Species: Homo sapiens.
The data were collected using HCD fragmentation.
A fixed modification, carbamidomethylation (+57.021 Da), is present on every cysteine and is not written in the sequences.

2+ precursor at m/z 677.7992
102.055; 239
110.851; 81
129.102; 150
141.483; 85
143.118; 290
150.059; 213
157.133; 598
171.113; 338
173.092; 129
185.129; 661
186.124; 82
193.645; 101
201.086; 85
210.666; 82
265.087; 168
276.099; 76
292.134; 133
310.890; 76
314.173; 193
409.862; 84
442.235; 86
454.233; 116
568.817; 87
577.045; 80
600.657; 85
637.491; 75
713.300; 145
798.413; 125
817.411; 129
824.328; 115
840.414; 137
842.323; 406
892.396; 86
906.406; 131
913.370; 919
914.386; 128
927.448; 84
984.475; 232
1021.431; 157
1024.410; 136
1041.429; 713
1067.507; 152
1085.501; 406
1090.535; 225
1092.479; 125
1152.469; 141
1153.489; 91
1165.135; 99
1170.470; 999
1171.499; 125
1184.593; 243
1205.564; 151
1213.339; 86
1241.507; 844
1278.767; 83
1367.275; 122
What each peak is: y1 = 150.059 | y2 = 265.087 | y5 = 713.300 | y6 = 842.323 | y7 = 913.370 | y8 = 1041.429 | y9 = 1170.470 | y10 = 1241.507 | b2 = 185.129 | b3 = 314.173 | b4 = 442.235 | b7 = 798.413 | b9 = 1090.535 | b10 = 1205.564 | y6-H2O = 824.328 | y8-NH3 = 1024.410 | y9-H2O = 1152.469 | a2 = 157.133 | int(AE-CO) = 173.092 | int(AE) = 201.086 | imm(E) = 102.055
Peptide: LAEQAERYEDM
Match probability: 99%
Mods: none
Calculated mass: 1353.5871 Da
Mass error: -2.4 ppm
Matched intensity: 61%
Cleavages seen: 9 of 10